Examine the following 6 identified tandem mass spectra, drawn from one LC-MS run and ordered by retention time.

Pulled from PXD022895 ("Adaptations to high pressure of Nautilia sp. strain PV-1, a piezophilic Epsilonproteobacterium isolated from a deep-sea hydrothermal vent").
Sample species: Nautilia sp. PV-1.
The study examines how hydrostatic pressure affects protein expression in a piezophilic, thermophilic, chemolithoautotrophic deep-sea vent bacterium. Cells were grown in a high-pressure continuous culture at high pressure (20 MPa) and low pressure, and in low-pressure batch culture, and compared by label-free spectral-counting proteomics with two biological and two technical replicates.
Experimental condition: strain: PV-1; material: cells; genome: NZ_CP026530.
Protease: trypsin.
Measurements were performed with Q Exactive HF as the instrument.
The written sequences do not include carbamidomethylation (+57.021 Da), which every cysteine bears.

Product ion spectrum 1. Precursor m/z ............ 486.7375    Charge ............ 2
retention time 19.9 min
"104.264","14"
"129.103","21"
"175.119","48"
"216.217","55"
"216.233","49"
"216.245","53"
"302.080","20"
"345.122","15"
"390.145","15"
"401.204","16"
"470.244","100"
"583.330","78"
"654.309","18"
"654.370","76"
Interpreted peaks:
m/z 175.119: y1
m/z 470.244: y4
m/z 583.330: y5
m/z 654.370: y6
m/z 401.204: y7^2
m/z 390.145: b4
m/z 302.080: b3-NH3
Candidates:
1. GNM[Oxidation]AIGHTR | high, 99%
Backbone bonds with an ion: 5 of 8

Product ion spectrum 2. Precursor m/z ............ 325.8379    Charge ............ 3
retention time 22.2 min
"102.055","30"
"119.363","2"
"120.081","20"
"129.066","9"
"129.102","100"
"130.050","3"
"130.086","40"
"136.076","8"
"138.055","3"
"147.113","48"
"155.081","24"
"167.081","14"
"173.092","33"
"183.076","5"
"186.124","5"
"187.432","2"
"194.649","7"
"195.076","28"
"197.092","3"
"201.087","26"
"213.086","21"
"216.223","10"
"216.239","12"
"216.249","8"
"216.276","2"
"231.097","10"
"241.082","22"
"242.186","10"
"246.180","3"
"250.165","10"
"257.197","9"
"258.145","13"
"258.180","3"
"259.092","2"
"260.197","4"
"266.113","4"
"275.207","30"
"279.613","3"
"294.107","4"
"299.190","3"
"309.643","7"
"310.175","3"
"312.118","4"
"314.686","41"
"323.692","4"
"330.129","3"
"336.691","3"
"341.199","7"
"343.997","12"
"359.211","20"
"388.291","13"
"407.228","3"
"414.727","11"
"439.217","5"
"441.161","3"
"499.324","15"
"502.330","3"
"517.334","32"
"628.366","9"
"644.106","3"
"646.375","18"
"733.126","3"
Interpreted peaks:
m/z 147.113: y1
m/z 275.207: y2
m/z 388.291: y3
m/z 194.649: y3^2
m/z 517.334: y4
m/z 646.375: y5
m/z 323.692: y5^2
m/z 359.211: y6^2
m/z 259.092: b2
m/z 330.129: b3
m/z 129.102: y1-H2O
m/z 130.086: y1-NH3
m/z 257.197: y2-H2O
m/z 258.180: y2-NH3
m/z 499.324: y4-H2O
m/z 250.165: y4-H2O^2
m/z 628.366: y5-H2O
m/z 314.686: y5-H2O^2
m/z 414.727: y7-H2O^2
m/z 241.082: b2-H2O
m/z 312.118: b3-H2O
m/z 441.161: b4-H2O
m/z 102.055: a1
m/z 231.097: a2
m/z 173.092: int. EA-CO
m/z 183.076: int. EA-H2O
m/z 201.087: int. EA
m/z 242.186: int. IK
Candidates:
1. EEAEEIKK | high, 99%
Backbone bonds with an ion: 6 of 7

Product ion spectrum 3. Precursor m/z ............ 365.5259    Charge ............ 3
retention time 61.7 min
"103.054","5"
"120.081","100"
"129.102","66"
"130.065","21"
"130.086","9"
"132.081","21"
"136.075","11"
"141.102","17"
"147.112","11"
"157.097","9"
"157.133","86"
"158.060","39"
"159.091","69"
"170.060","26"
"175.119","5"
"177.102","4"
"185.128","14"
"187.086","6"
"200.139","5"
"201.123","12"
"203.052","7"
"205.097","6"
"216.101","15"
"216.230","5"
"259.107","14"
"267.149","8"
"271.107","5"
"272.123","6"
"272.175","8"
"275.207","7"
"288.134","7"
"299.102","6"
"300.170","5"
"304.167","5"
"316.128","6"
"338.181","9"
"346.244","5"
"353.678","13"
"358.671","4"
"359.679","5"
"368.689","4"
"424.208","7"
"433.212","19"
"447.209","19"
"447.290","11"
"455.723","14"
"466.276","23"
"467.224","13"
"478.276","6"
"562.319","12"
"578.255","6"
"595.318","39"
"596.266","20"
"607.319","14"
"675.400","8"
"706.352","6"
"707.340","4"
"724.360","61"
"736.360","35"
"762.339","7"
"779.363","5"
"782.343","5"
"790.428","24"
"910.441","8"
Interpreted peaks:
m/z 147.112: y1
m/z 466.276: y3
m/z 595.318: y4
m/z 724.360: y5
m/z 910.441: y6
m/z 455.723: y6^2
m/z 185.128: b2
m/z 129.102: y1-H2O
m/z 130.086: y1-NH3
m/z 706.352: y5-H2O
m/z 707.340: y5-NH3
m/z 353.678: y5-H2O^2
m/z 447.209: y6-NH3^2
m/z 157.133: a2
m/z 578.255: int. EEYR
m/z 136.075: immonium Y
m/z 159.091: immonium W
Candidates:
1. ALWEEYRK | high, 99%
Backbone bonds with an ion: 5 of 7

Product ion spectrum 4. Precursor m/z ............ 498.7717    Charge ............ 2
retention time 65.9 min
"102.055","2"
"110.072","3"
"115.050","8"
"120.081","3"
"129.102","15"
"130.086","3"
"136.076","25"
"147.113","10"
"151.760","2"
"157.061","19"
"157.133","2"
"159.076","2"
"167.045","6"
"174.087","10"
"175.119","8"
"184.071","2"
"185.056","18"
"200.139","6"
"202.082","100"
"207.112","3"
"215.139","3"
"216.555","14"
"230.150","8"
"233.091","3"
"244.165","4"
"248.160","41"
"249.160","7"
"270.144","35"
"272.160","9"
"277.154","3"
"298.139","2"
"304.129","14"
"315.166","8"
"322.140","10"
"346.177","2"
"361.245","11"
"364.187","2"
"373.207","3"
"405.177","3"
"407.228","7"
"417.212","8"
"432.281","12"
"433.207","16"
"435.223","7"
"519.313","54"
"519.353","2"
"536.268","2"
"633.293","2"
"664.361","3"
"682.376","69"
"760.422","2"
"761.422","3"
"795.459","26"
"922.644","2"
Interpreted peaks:
m/z 147.113: y1
m/z 248.160: y2
m/z 361.245: y3
m/z 432.281: y4
m/z 519.313: y5
m/z 682.376: y6
m/z 795.459: y7
m/z 202.082: b2
m/z 315.166: b3
m/z 129.102: y1-H2O
m/z 130.086: y1-NH3
m/z 230.150: y2-H2O
m/z 664.361: y6-H2O
m/z 184.071: b2-H2O
m/z 185.056: b2-NH3
m/z 298.139: b3-NH3
m/z 174.087: a2
m/z 159.076: int. SA
m/z 215.139: int. IT
m/z 249.160: int. IY-CO
m/z 272.160: int. SAI
m/z 277.154: int. IY
m/z 304.129: int. YSA-H2O
m/z 322.140: int. YSA
m/z 346.177: int. IYS-H2O
m/z 364.187: int. IYS
m/z 373.207: int. SAIT
m/z 435.223: int. IYSA
m/z 136.076: immonium Y
Candidates:
1. SNIYSAITK | high, 99%
Backbone bonds with an ion: 7 of 8

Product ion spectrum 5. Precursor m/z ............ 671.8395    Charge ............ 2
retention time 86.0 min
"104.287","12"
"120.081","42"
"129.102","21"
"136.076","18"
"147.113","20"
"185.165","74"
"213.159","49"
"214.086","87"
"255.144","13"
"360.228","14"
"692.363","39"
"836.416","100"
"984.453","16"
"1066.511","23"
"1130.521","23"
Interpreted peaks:
m/z 147.113: y1
m/z 692.363: y6
m/z 836.416: y8
m/z 1130.521: y10
m/z 213.159: b2
m/z 360.228: b3
m/z 129.102: y1-H2O
m/z 185.165: a2
m/z 120.081: immonium F
m/z 136.076: immonium Y
Candidates:
1. IVFM[Oxidation]GSPDYAVK | fairly high, 90%
Backbone bonds with an ion: 5 of 11

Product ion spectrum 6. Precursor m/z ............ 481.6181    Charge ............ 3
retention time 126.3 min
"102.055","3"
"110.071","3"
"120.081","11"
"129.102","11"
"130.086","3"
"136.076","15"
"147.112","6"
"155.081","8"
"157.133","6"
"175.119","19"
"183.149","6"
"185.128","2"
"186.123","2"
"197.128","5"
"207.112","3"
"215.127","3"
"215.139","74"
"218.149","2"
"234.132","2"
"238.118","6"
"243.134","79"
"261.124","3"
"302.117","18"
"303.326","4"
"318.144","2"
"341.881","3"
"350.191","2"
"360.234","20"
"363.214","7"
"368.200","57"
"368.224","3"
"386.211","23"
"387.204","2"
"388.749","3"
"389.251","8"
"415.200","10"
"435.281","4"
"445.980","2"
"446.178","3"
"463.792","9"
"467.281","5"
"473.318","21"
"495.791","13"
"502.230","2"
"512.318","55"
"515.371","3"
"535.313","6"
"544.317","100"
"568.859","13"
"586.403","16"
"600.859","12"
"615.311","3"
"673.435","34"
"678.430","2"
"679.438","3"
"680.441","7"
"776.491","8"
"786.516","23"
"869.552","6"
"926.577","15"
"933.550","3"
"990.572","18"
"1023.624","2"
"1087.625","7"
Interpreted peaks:
m/z 175.119: y1
m/z 360.234: y3
m/z 473.318: y4
m/z 586.403: y5
m/z 673.435: y6
m/z 786.516: y7
m/z 933.550: y8
m/z 467.281: y8^2
m/z 990.572: y9
m/z 495.791: y9^2
m/z 1087.625: y10
m/z 544.317: y10^2
m/z 363.214: y10^3
m/z 600.859: y11^2
m/z 243.134: b2
m/z 869.552: y8-CH4SO
m/z 435.281: y8-CH4SO^2
m/z 926.577: y9-CH4SO
m/z 463.792: y9-CH4SO^2
m/z 1023.624: y10-CH4SO
m/z 512.318: y10-CH4SO^2
m/z 535.313: y10-H2O^2
m/z 568.859: y11-CH4SO^2
m/z 215.139: a2
m/z 155.081: int. PG
m/z 186.123: int. GK
m/z 261.124: int. M[Oxidation]L
m/z 302.117: int. PGM[Oxidation]
m/z 415.200: int. LPGM[Oxidation]
m/z 502.230: int. PGM[Oxidation]LS
m/z 102.055: immonium E
Candidates:
1. IELPGM[Oxidation]LSLLGKR | high, 99%
Backbone bonds with an ion: 10 of 12